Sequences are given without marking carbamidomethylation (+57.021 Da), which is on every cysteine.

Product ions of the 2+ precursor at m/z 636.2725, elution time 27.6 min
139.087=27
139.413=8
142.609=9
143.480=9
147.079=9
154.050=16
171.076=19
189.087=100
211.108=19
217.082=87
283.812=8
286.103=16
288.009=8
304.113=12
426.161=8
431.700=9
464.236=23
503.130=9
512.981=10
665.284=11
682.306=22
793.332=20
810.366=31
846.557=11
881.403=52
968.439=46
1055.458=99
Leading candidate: SESSAQW[Dioxidation]STEK
Reliability: fairly high, 90%
Precursor error: -0.7 ppm; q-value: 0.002; Source protein: Secreted protein (BV898_18538, A0A9X6NH37); Position in protein: 137-147; Order not fixed by the main ion series: S1-E2, S8-K11
Annotated peaks: a2 = 189.087, y9 = 1055.458, b2 = 217.082, y7 = 881.403, y8 = 968.439, y6 = 810.366, y4 = 464.236, y5 = 682.306, y6-NH3 = 793.332, b3-H2O = 286.103, b3 = 304.113, y5-NH3 = 665.284

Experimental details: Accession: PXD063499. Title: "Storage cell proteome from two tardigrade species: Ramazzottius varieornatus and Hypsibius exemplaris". Organisms in this study: Ramazzottius varieornatus and Hypsibius exemplaris. The sample: material: storage cells; treatment: starved 48 h. Proteins were digested with trypsin. The instrument in this experiment was Orbitrap Exploris 480; ions were fragmented by HCD.